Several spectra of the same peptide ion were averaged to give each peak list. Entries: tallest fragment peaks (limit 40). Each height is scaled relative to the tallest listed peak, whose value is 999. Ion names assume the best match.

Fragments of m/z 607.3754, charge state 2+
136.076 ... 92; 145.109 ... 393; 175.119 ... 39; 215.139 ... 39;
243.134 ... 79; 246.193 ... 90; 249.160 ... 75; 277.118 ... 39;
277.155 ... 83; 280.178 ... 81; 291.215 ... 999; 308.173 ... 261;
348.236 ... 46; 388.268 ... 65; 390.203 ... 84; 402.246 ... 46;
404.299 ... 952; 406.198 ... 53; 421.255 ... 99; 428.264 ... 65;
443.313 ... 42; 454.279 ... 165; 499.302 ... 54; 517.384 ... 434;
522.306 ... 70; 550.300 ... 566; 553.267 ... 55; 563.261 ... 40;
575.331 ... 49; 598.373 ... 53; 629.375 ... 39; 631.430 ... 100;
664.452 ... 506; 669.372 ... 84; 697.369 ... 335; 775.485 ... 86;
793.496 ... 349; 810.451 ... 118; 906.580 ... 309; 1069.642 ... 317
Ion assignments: 136.076 = Y immonium; 145.109 = intact tag; 215.139 = IE-28 internal; 243.134 = IE internal; 277.118 = EF internal; 280.178 = a1; 291.215 = y1; 308.173 = b1; 390.203 = IEF internal; 404.299 = y2; 421.255 = b2; 517.384 = y3; 522.306 = a3; 550.300 = b3; 598.373 = precursor-18(2+); 664.452 = y4; 669.372 = a4; 697.369 = b4; 775.485 = y5-18; 793.496 = y5; 810.451 = b5; 906.580 = y6
Shortlist:
#1 [iTRAQ4plex]-YIEFIIK[iTRAQ4plex] (almost certain)
Mods: an iTRAQ 4-plex tag on the N-terminus and an iTRAQ 4-plex tag on K7; Elemental formula: C55[13C]6H96N10[15N]2O13; Theoretical neutral mass: 1212.7362 Da; Explained intensity: 81%; Bonds covered: 6 of 6

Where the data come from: The material is from Plasmodium falciparum. Fragmented by HCD.